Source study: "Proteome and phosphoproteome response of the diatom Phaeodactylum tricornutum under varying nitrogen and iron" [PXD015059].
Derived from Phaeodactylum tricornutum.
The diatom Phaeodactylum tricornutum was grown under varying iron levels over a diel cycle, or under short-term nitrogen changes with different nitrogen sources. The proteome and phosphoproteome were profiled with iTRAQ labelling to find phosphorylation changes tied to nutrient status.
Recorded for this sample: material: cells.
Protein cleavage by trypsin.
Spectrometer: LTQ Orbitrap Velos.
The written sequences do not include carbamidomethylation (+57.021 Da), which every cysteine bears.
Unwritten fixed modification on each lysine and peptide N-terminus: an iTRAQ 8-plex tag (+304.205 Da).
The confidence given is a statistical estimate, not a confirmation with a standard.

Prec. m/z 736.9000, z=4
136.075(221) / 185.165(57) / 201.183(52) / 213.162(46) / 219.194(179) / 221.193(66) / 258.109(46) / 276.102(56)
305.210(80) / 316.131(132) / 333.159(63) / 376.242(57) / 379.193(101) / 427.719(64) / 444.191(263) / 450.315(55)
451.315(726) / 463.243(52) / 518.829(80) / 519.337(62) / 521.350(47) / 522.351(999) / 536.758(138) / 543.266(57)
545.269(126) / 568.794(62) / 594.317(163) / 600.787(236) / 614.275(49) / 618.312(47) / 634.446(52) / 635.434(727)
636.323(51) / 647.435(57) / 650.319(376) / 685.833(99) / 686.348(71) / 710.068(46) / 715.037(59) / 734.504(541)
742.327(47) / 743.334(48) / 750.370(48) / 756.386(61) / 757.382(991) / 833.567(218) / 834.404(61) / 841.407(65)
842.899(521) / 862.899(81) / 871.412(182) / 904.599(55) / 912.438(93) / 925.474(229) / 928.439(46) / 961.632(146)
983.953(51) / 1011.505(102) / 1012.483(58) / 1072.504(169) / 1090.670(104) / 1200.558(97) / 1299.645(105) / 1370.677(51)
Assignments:
522.351 → y2
757.382 → b4
635.434 → y3
451.315 → y1
734.504 → y4
444.191 → PAM(ox)Q internal
925.474 → b6
136.075 → immonium Y
833.567 → y5
1072.504 → b7
594.317 → b3
961.632 → y7
316.131 → PAM(ox) internal
1299.645 → b9
1090.670 → y8
1200.558 → b8
305.210 → intact tag
376.242 → b1
276.102 → M(ox)Q internal
904.599 → y6
1370.677 → b10
258.109 → EGA internal
Proposed peptide: AM(ox)AYPAM(ox)QVAENAGIEGAVVLAK
Conf.: 0.99
Mass error: +1.7 ppm; Intensity explained: 61%; Organism: Phaeodactylum tricornutum; Observed mass: 2943.571 Da; Residues the ladder does not order: M2-A3, P5-A6, E11-I15